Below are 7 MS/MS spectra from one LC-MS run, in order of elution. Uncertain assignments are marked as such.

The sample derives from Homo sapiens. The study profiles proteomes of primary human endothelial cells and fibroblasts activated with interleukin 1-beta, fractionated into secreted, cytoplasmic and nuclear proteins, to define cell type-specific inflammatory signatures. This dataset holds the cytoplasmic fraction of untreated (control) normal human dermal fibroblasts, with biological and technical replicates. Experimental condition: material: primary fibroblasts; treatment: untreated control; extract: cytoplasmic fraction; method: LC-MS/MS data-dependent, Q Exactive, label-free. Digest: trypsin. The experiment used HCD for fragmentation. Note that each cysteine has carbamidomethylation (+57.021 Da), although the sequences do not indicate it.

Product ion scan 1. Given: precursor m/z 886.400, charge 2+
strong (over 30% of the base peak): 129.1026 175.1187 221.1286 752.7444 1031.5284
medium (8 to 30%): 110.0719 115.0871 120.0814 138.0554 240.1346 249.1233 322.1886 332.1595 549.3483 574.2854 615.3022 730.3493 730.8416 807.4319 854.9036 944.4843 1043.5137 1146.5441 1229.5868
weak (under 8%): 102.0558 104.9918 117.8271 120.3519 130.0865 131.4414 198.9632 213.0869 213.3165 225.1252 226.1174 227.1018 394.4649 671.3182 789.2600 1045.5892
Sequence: TFTEM(ox)DSHEEKVFR (0.99)
Monoisotopic mass: 1770.7883 Da | Bonds covered: 8 of 13
Peak labels: 102.0558 [imm. E] | 110.0719 [imm. H] | 120.0814 [imm. F] | 175.1187 [y1] | 221.1286 [a2] | 249.1233 [b2] | 322.1886 [y2] | 332.1595 [b3-H2O] | 549.3483 [y4] | 807.4319 [y6] | 944.4843 [y7] | 1031.5284 [y8] | 1146.5441 [y9] | 1229.5868 [y10-CH4SO]

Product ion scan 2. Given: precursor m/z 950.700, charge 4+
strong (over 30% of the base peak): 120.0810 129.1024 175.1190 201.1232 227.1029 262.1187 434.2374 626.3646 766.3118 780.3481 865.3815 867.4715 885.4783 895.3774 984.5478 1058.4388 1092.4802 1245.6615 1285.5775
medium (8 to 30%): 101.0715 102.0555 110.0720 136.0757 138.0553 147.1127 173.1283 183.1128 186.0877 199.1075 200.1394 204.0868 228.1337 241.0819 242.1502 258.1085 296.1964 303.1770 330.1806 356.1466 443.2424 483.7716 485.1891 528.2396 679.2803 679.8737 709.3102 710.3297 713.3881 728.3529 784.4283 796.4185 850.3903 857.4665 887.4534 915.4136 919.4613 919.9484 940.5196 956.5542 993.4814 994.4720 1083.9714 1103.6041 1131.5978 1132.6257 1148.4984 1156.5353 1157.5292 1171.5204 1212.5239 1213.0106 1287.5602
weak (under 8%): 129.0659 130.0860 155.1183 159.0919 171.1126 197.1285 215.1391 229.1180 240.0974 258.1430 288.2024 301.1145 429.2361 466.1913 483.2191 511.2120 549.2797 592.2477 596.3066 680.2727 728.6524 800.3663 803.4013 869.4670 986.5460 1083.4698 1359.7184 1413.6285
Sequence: RLLGADSATVFNIQ(deam)EPEEETANQEYKVSSCEQR (0.55); else RLLGADSATVFNIQEPEEETANQEYKVSSCEQR at M+1 (0.40)
Peak labels, taking the likeliest candidate: 101.0715 [imm. Q] | 102.0555 [imm. E] | 120.0810 [imm. F] | 129.0659 [int GA] | 136.0757 [imm. Y] | 171.1126 [int LG] | 173.1283 [int TV-CO] | 175.1190 [y1] | 183.1128 [int TV-H2O] | 186.0877 [int AN] | 199.1075 [int EP-CO] | 200.1394 [int NI-CO] | 201.1232 [int TV] | 227.1029 [int EP] | 228.1337 [int NI] | 240.0974 [int QE-H2O] | 242.1502 [int LGA] | 258.1085 [int QE] | 262.1187 [int FN] | 303.1770 [y2] | 356.1466 [int Q(deam)EP] | 434.2374 [b9-H2O++] | 443.2424 [b9++] | 483.7716 [b10-H2O++] | 485.1891 [int Q(deam)EPE] | 592.2477 [y4] | 626.3646 [b6] | 679.2803 [y5] | 679.8737 [b13++] | 713.3881 [b7] | 728.6524 [y18+++] | 766.3118 [y6] | 784.4283 [b8] | 850.3903 [y14++] | 865.3815 [y7] | 867.4715 [b9-H2O] | 885.4783 [b9] | 956.5542 [a10] | 984.5478 [b10] | 993.4814 [y8] | 1083.4698 [y18-H2O++] | 1083.9714 [y18-NH3++] | 1092.4802 [y18++] | 1131.5978 [b11] | 1148.4984 [y19-NH3++] | 1156.5353 [y9] | 1157.5292 [y9 iso1] | 1212.5239 [y20-H2O++] | 1213.0106 [y20-NH3++] | 1245.6615 [b12] | 1285.5775 [y10] | 1413.6285 [y11]

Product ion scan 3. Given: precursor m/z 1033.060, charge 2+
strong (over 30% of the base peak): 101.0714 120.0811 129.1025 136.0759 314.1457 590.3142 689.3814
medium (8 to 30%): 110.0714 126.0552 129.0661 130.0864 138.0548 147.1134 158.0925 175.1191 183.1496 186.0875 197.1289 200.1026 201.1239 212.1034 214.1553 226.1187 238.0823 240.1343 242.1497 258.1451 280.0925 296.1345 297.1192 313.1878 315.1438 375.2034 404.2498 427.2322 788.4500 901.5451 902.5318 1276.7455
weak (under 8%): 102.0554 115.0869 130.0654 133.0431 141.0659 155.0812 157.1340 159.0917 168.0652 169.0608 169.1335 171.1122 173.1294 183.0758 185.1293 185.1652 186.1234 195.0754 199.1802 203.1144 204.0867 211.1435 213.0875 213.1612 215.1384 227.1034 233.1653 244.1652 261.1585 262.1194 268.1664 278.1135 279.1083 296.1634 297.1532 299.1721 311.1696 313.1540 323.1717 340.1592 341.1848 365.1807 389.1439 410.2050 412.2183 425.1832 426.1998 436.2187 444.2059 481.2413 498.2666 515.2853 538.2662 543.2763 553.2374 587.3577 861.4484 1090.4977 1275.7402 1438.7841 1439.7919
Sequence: NAQLAQYNFILVVGEKEK at M+1 (0.90)
Monoisotopic mass: 2063.1051 Da | Bonds covered: 11 of 17
Peak labels: 101.0714 [imm. Q] | 102.0554 [imm. E] | 120.0811 [imm. F] | 129.1025 [y1-H2O] | 130.0864 [y1-NH3] | 136.0759 [imm. Y] | 147.1134 [y1] | 157.1340 [int LA-CO] | 158.0925 [a2] | 169.0608 [b2-NH3] | 185.1293 [int LA] | 185.1652 [int LV-CO] | 186.0875 [b2] | 200.1026 [int AQ] | 213.1612 [int LV] | 214.1553 [int QL-CO] | 233.1653 [int FI-CO] | 242.1497 [int QL] | 258.1451 [y2-H2O] | 261.1585 [int FI] | 262.1194 [int NF] | 278.1135 [int YN] | 296.1345 [b3-H2O] | 297.1192 [b3-NH3] | 313.1878 [int AQL] | 314.1457 [b3] | 375.2034 [int NFI] | 404.2498 [y3] | 410.2050 [b4-NH3] | 425.1832 [int YNF] | 427.2322 [b4] | 444.2059 [int GEKE] | 481.2413 [b5-NH3] | 498.2666 [b5] | 515.2853 [y4-H2O] | 538.2662 [int YNFI] | 553.2374 [int QYNF] | 590.3142 [y5] | 689.3814 [y6] | 788.4500 [y7] | 1275.7402 [y11] | 1276.7455 [y11 iso1] | 1438.7841 [y12] | 1439.7919 [y12 iso1]

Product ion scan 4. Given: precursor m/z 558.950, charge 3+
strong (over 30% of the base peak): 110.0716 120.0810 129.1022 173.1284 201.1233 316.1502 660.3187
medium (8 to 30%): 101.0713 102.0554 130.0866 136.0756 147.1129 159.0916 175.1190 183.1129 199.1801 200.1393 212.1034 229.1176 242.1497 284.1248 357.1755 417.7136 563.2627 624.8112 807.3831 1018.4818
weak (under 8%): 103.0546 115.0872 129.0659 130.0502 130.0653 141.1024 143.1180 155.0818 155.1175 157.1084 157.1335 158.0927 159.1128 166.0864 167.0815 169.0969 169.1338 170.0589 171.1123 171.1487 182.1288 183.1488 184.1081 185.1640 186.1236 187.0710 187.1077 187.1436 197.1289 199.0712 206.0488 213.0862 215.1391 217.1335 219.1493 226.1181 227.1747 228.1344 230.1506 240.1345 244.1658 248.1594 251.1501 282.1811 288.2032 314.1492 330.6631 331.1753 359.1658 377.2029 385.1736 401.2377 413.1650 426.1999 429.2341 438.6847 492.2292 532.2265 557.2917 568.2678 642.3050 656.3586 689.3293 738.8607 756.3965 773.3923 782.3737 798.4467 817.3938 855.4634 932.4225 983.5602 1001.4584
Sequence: SLDIQVPNFPADETK at M+1 (0.90)
Monoisotopic mass: 1672.8308 Da | Bonds covered: 12 of 14
Peak labels: 101.0713 [imm. Q] | 102.0554 [imm. E] | 120.0810 [imm. F] | 129.1022 [y1-H2O] | 130.0866 [y1-NH3] | 141.1024 [int PA-CO] | 147.1129 [y1] | 169.0969 [int PA] | 169.1338 [int VP-CO] | 173.1284 [a2] | 183.1129 [b2-H2O] | 184.1081 [int PN-CO] | 187.0710 [int AD] | 197.1289 [int VP] | 200.1393 [int QV-CO] | 201.1233 [b2] | 212.1034 [int PN] | 228.1344 [int QV] | 229.1176 [int LD] | 230.1506 [y2-H2O] | 242.1497 [int IQ] | 248.1594 [y2] | 284.1248 [int PAD] | 316.1502 [b3] | 330.6631 [y6++] | 357.1755 [int DIQ] | 377.2029 [y3] | 401.2377 [a4] | 413.1650 [int PADE] | 429.2341 [b4] | 492.2292 [y4] | 557.2917 [b5] | 563.2627 [y5] | 642.3050 [y6-H2O] | 656.3586 [b6] | 660.3187 [y6] | 807.3831 [y7] | 1001.4584 [y9-NH3] | 1018.4818 [y9]

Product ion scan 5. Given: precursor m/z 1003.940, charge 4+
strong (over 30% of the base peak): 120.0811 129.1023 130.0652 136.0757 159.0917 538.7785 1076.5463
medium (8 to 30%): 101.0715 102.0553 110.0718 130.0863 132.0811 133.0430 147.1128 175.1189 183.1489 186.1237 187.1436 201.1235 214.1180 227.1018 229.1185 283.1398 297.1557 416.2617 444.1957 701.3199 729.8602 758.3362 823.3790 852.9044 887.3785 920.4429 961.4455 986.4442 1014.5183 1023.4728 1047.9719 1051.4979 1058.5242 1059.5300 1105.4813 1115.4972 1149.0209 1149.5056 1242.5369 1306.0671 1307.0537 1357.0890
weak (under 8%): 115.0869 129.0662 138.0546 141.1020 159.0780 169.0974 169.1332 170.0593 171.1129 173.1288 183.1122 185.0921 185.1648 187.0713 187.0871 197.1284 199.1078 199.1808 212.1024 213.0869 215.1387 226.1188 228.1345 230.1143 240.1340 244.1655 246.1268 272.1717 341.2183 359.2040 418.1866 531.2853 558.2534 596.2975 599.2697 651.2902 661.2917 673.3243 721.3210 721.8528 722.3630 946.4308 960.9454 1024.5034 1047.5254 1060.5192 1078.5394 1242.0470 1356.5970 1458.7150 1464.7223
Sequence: M(ox)RNPWGEVEWTGAWSDSSSEWNNVDPYERDQLR (0.90)
Monoisotopic mass: 4011.7507 Da | Bonds covered: 20 of 32
Peak labels: 101.0715 [imm. Q] | 102.0553 [imm. E] | 129.0662 [int GA] | 136.0757 [imm. Y] | 159.0780 [int TG] | 159.0917 [imm. W] | 175.1189 [y1] | 185.0921 [int DP-CO] | 186.1237 [int NV-CO] | 187.0713 [int GE] | 201.1235 [int EV-CO] | 212.1024 [int NP] | 213.0869 [int DP] | 214.1180 [int NV] | 229.1185 [int EV] | 230.1143 [int TGA] | 416.2617 [y3] | 418.1866 [b3] | 444.1957 [b7++] | 531.2853 [y4] | 538.7785 [y8++] | 558.2534 [b9++] | 596.2975 [y9++] | 651.2902 [b10++] | 661.2917 [int PYERD] | 673.3243 [a5] | 701.3199 [b5] | 721.3210 [b12-H2O++] | 758.3362 [b6] | 823.3790 [b7-CH4SO] | 852.9044 [y13++] | 887.3785 [b7] | 960.9454 [y15++] | 961.4455 [y15++ iso1] | 986.4442 [b8] | 1047.9719 [y17++] | 1051.4979 [b9-CH4SO] | 1058.5242 [y8-H2O] | 1059.5300 [y8-NH3] | 1076.5463 [y8] | 1105.4813 [y18++] | 1115.4972 [b9] | 1149.0209 [y19++] | 1242.0470 [y20++] | 1242.5369 [b31+++] | 1306.0671 [y22++] | 1356.5970 [y23++] | 1357.0890 [y23++ iso1]

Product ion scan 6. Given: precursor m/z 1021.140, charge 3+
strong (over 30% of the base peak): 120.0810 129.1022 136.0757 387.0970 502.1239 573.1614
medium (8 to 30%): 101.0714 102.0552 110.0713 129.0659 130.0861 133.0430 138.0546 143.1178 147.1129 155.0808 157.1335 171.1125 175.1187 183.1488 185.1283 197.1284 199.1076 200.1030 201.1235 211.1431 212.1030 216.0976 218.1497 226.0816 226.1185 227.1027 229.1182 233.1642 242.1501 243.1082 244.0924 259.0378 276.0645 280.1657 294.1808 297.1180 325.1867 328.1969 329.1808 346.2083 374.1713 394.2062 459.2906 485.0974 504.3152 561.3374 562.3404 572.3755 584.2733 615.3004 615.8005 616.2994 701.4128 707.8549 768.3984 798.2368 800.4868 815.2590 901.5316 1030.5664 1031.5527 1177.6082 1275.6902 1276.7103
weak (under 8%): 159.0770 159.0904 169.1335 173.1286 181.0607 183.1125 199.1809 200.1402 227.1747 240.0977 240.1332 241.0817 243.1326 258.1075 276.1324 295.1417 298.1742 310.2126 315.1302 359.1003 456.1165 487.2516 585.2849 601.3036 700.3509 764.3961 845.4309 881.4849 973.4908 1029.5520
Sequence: CDQ(deam)DAQNPLSAGLQGACLMETVELLQAK (0.25); else CDQDAQN(deam)PLSAGLQGACLMETVELLQAK (0.20); else CDQDAQNPLSAGLQ(deam)GACLMETVELLQAK (0.20); else CDQDAQ(deam)NPLSAGLQGACLMETVELLQAK (0.15)
Peak labels, taking the likeliest candidate: 101.0714 [imm. Q] | 102.0552 [imm. E] | 129.1022 [y1-H2O] | 130.0861 [y1-NH3] | 133.0430 [a1] | 147.1129 [y1] | 200.1402 [y2-H2O] | 201.1235 [y2-NH3] | 216.0976 [int SAG] | 218.1497 [y2] | 242.1501 [int AGL] | 276.0645 [b2] | 280.1657 [int PLS-H2O] | 298.1742 [int PLS] | 315.1302 [int DAQ] | 325.1867 [int NPL] | 328.1969 [y3-H2O] | 329.1808 [y3-NH3] | 346.2083 [y3] | 374.1713 [int LME] | 387.0970 [b3-H2O] | 459.2906 [y4] | 502.1239 [b4-H2O] | 572.3755 [y5] | 573.1614 [b5-H2O] | 701.4128 [y6] | 800.4868 [y7] | 815.2590 [b7-H2O] | 901.5316 [y8] | 1030.5664 [y9]

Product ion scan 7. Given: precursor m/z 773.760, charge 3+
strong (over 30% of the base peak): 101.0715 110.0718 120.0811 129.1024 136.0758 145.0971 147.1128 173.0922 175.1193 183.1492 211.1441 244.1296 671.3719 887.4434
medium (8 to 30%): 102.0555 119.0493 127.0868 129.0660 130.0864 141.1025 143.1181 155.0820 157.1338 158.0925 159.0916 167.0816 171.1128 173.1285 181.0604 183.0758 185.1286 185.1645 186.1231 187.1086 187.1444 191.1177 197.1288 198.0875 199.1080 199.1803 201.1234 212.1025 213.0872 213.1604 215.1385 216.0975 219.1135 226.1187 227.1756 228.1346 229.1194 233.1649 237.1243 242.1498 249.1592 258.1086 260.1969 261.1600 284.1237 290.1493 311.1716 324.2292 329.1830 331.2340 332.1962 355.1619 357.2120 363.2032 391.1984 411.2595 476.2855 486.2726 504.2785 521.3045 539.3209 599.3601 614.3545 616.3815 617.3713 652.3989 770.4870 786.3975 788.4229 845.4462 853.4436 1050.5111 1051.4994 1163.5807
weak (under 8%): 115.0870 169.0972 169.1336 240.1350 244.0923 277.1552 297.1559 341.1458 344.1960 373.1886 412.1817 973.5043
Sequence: TAAFLLPILSQIYTDGPGEALK at M+1 (0.90)
Monoisotopic mass: 2317.2569 Da | Bonds covered: 13 of 21
Peak labels: 101.0715 [imm. Q] | 102.0555 [imm. E] | 120.0811 [imm. F] | 129.1024 [y1-H2O] | 130.0864 [y1-NH3] | 136.0758 [imm. Y] | 145.0971 [a2] | 147.1128 [y1] | 155.0820 [b2-H2O] | 173.0922 [b2] | 212.1025 [int GPG] | 226.1187 [b3-H2O] | 244.1296 [b3] | 258.1086 [int GEA] | 260.1969 [y2] | 284.1237 [int PGE] | 290.1493 [int AAF] | 311.1716 [int LSQ-H2O] | 324.2292 [int LLP] | 329.1830 [int LSQ] | 331.2340 [y3] | 332.1962 [int AFL] | 341.1458 [int GPGE] | 355.1619 [int PGEA] | 363.2032 [a4] | 373.1886 [b4-H2O] | 391.1984 [b4] | 411.2595 [int PILS] | 476.2855 [a5] | 486.2726 [b5-H2O] | 504.2785 [b5] | 539.3209 [int PILSQ] | 599.3601 [b6-H2O] | 614.3545 [y6] | 617.3713 [b6] | 652.3989 [int PILSQI] | 671.3719 [y7] | 786.3975 [y8] | 887.4434 [y9] | 1050.5111 [y10]